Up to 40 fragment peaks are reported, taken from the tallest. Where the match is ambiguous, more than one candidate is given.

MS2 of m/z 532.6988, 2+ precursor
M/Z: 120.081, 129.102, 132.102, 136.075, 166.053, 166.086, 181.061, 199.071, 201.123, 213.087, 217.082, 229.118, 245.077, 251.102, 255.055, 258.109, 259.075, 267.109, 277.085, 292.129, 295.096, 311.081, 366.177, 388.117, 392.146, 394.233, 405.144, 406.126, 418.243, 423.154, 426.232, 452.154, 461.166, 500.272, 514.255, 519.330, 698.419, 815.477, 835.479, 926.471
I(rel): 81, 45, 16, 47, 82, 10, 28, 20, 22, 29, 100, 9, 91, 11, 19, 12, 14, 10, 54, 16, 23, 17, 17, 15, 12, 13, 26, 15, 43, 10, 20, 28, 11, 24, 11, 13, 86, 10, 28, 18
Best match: DEFSYQEM(ox)
Match confidence: 99%
Formula: C45H61N9O19S | Matched intensity: 51% | Backbone bonds with an ion: 5 of 7 | Protein match: Spermidine synthase (SRM, P19623) | Protein positions: 75-82 | Species: Homo sapiens | Measured neutral mass: 1063.383 Da
What each peak is: 166.053: y1, 295.096: y2, 423.154: y3, 245.077: b2, 392.146: b3, 277.085: y2-H2O, 405.144: y3-H2O, 406.126: y3-NH3, 461.166: b4-H2O, 217.082: a2, 251.102: internal SY, 258.109: internal QE, 292.129: internal YQ, 120.081: imm F, 136.075: imm Y

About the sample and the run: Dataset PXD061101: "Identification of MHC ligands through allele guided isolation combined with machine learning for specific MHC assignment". Material from Homo sapiens was analysed. Experimental condition: strain: LP-1; material: cell line MHC class I immunopeptides; extract: 35% acetonitrile C18 elution. No protease was used to prepare these peptides. Fragmentation: HCD; instrument: Q Exactive.